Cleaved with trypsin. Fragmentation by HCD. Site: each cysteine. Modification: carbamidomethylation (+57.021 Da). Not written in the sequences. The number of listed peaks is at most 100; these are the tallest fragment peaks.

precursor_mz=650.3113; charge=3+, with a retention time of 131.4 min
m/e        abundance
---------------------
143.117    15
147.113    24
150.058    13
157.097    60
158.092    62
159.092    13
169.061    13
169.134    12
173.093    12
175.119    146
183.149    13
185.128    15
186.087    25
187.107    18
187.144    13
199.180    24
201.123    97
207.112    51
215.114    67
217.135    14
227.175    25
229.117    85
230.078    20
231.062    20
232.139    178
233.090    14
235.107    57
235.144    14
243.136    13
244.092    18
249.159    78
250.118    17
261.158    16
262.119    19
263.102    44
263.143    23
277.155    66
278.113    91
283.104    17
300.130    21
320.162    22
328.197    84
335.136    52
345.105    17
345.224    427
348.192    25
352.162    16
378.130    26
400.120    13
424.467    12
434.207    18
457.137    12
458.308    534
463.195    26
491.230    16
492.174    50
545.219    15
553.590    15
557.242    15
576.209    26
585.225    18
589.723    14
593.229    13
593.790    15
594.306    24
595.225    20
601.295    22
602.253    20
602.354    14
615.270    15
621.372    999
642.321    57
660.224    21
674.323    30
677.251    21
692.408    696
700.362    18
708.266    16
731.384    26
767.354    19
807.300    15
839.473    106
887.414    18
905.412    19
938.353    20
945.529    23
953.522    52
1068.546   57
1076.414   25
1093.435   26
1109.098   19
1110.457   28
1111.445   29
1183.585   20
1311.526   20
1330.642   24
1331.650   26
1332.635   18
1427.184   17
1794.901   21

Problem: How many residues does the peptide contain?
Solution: It has 17 residues.

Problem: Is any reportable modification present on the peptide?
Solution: Negative.

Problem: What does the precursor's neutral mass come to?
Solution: That works out to 1947.912 Da: (m/z − 1.00728) × 3.

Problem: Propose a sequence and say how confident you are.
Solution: GVYNGQFDDNFAYLLGR [confident]

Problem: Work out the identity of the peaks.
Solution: 621.372 is y5; 692.408 is y6; 458.308 is y4; 345.224 is y3; 232.139 is y2; 175.119 is y1; 839.473 is y7; 278.113 is int(YN); 328.197 is y3-NH3; 249.159 is int(YL-CO); 215.114 is y2-NH3; 277.155 is int(YL); 158.092 is y1-NH3; 157.097 is b2; 235.107 is int(AY); 1068.546 is y9; 335.136 is int(YNG); 953.522 is y8; 207.112 is int(AY-CO); 492.174 is int(FDDN); 263.102 is int(FD); 1110.457 is b10; 463.195 is int(YNGQ); 378.130 is int(FDD); 1331.650 is y11 isotope; 186.087 is int(GQ); 227.175 is int(LL); 348.192 is int(AYL); 199.180 is int(LL-CO); 1330.642 is y11; 320.162 is b3; 300.130 is int(NGQ); 602.253 is b6-NH3; 230.078 is int(DN); 1183.585 is y10; 231.062 is int(DD); 1311.526 is b12-NH3; 262.119 is int(NF); 434.207 is b4; 250.118 is int(YN-CO); 345.105 is int(DDN); 491.230 is b5